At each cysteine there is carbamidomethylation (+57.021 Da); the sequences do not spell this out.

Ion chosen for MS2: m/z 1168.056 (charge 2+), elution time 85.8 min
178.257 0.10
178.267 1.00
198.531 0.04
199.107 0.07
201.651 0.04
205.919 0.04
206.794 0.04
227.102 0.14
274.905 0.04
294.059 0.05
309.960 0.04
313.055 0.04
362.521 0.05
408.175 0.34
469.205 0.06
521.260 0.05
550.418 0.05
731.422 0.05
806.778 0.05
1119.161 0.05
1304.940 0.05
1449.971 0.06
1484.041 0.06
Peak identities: 408.175 is y3+ +PEY, 521.260 is y4+ +L
Putative peptide: EGQGSSAVGFDVPQQDVILPEY [60%]; other [40%]
Measured neutral mass: 2334.097 Da

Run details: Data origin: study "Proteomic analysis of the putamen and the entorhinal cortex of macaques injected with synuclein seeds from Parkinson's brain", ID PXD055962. Experimental condition: organism: Papio (baboon). The proteins underwent trypsin digestion. Note that the data were acquired on Orbitrap Fusion Lumos with HCD fragmentation.